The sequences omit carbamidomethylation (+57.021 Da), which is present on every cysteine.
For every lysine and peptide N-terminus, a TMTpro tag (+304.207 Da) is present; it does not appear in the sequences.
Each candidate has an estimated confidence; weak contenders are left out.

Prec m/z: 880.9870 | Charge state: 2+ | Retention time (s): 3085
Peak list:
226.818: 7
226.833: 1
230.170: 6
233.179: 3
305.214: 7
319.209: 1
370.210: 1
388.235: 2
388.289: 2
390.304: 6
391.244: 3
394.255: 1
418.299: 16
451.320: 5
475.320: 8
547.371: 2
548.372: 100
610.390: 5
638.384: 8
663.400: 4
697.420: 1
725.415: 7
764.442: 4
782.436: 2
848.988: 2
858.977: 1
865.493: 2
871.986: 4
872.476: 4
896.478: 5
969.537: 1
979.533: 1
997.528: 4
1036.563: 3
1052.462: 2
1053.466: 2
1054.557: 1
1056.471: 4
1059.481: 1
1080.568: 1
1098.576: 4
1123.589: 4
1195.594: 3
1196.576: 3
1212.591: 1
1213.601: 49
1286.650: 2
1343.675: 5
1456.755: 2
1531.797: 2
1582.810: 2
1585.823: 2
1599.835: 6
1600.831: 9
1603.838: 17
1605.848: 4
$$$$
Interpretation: LGYSGNTTDPK 99%
Precursor mass error: -0.4 ppm; Intensity explained: 75%; Cleavages seen: 10 of 10
Marked peaks: 305.214 intact tag, 390.304 a1, 418.299 b1, 451.320 y1, 475.320 b2, 548.372 y2, 610.390 a3, 638.384 b3, 663.400 y3, 697.420 a4, 725.415 b4, 764.442 y4, 782.436 b5, 865.493 y5, 871.986 precursor-H2O++, 872.476 precursor-NH3++, 896.478 b6, 969.537 a7, 979.533 y6, 997.528 b7, 1036.563 y7, 1080.568 b8-H2O, 1098.576 b8, 1123.589 y8, 1195.594 b9-H2O, 1196.576 b9-NH3, 1213.601 b9, 1286.650 y9, 1343.675 y10

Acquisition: Protease: trypsin. The spectra were recorded on Orbitrap Fusion Lumos.